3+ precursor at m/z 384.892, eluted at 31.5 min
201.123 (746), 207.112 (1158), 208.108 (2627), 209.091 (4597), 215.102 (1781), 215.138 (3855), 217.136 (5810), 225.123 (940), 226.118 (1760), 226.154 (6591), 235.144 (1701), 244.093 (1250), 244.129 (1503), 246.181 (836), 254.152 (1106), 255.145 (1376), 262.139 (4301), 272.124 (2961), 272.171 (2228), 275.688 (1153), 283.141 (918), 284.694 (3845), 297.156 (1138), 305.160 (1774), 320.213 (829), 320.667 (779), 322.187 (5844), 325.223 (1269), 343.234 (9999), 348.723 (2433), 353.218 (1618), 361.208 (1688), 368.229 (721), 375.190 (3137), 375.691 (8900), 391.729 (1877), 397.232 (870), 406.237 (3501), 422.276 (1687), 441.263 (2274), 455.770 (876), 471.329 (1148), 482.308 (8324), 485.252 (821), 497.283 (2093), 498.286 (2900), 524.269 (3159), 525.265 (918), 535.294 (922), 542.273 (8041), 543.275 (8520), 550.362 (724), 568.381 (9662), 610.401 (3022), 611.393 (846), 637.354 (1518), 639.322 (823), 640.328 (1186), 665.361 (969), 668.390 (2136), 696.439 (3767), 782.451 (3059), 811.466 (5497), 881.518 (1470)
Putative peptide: ELVDGAPKPVK
Estimated confidence: secure, 99%
Close rivals: none in contention
Modified residues: none | Elemental formula: C52H89N13O16 | Matched intensity: 32% | Cleavages seen: 8 of 10 | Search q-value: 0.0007 | Measured neutral mass: 1151.654 Da
Marked peaks: {"a2": 215.138, "b2-H2O": 225.123, "internal GAP": 226.118, "internal DGA": 244.093, "y2": 246.181, "internal VDG": 272.124, "y5^2+": 284.694, "y6^2+": 320.213, "y3-H2O": 325.223, "y3": 343.234, "y7^2+": 348.723, "y8-H2O^2+": 397.232, "y8^2+": 406.237, "internal PKPV": 422.276, "y9^2+": 455.770, "y4": 471.329, "y5": 568.381, "y7": 696.439, "y8": 811.466}

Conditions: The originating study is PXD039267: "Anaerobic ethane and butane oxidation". Two anaerobic bioreactor enrichments seeded with wastewater sludge were fed ethane or butane with nitrate to study nitrate-dependent oxidation of short-chain gaseous alkanes by "Ca. Alkanivorans nitratireducens". Metaproteomics was done on biomass taken in Phase 1 (nitrate reduction to nitrite and dinitrogen) and Phase 2 (nitrite reduction to ammonium and dinitrogen) of batch tests for each reactor. Sample details: organism: enrichment culture dominated by Candidatus Alkanivorans nitratireducens; material: enrichment culture cells; treatment: butane and nitrate; time: Phase 2 (nitrite reduction after nitrate depletion); setting: anaerobic bioreactor. Proteins were digested with trypsin. MS2 spectra: HCD, acquired on Q Exactive.